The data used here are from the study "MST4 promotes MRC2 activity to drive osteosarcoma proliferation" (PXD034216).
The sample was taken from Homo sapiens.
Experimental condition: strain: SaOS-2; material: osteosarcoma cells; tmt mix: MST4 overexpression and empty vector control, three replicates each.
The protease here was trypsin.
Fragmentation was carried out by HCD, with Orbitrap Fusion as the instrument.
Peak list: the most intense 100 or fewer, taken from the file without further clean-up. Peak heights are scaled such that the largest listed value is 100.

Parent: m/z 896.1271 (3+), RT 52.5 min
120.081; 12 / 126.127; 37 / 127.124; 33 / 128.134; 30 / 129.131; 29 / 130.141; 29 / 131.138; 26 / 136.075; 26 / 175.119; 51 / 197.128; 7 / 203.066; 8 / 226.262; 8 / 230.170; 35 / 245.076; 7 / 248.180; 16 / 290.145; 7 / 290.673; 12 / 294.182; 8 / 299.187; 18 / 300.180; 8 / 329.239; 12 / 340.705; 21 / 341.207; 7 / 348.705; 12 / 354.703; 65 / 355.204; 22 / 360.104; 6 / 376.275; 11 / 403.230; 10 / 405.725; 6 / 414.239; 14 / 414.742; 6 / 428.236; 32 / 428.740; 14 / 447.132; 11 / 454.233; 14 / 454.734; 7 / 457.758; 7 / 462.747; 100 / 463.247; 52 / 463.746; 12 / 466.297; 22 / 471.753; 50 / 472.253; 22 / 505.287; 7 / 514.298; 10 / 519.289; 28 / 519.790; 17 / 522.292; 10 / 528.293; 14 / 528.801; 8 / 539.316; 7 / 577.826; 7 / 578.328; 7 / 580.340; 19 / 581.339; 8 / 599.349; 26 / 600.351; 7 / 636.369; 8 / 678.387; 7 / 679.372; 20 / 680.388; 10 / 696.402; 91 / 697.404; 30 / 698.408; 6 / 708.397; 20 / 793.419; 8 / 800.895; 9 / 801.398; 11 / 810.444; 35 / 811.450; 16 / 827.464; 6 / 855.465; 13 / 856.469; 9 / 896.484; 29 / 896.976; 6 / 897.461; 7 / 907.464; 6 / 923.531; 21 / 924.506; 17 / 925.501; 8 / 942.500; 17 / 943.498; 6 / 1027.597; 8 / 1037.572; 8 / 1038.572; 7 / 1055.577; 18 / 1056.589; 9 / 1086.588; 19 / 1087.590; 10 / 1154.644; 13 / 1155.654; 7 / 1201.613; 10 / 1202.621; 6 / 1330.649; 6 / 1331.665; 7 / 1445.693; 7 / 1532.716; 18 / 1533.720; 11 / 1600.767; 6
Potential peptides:
- (+229.16)-VHNQFSLVSDEDYLNPPVIDR 0.99
Molecular formula: C117[13C]4H185N30[15N]O38 | Calculated monoisotopic mass: 2685.3601 Da | Error: -0.2 ppm | Explained intensity: 84% | Stretches of unproven order: P17-V18
Ion assignments:
175.119: y_1
290.145: y_2
403.230: y_3
599.349: y_5
300.180: y_5++
696.402: y_6
348.705: y_6++
810.444: y_7
405.725: y_7++
923.531: y_8
1086.588: y_9
1201.613: y_10
1330.649: y_11
1445.693: y_12
1532.716: y_13
329.239: b_1
466.297: b_2
580.340: b_3
290.673: b_3++
708.397: b_4
354.703: b_4++
855.465: b_5
428.236: b_5++
942.500: b_6
471.753: b_6++
1055.577: b_7
528.293: b_7++
1154.644: b_8
577.826: b_8++
1600.767: b_12
800.895: b_12++
678.387: y_6-H2O
679.372: y_6-NH3
793.419: y_7-NH3
462.747: b_6-H2O++
1037.572: b_7-H2O
519.289: b_7-H2O++
197.128: internal PV
203.066: internal SD
245.076: internal DE
294.182: internal PPV
360.104: internal DED
447.132: internal SDED
522.292: internal PPVID
120.081: imm. F
136.075: imm. Y
230.170: whole tag
126.127: reporter
127.124: reporter
128.134: reporter
129.131: reporter
130.141: reporter
131.138: reporter
355.204: b_4++ 13C
428.740: b_5++ 13C
463.247: b_6-H2O++ 13C
463.746: b_6-H2O++ 13C2
472.253: b_6++ 13C
519.790: b_7-H2O++ 13C
578.328: b_8++ 13C
581.339: b_3 13C
600.351: y_5 13C
697.404: y_6 13C
698.408: y_6 13C2
801.398: b_12++ 13C
811.450: y_7 13C
856.469: b_5 13C
943.498: b_6 13C
1038.572: b_7-H2O 13C
1056.589: b_7 13C
1087.590: y_9 13C
1155.654: b_8 13C
1202.621: y_10 13C
1533.720: y_13 13C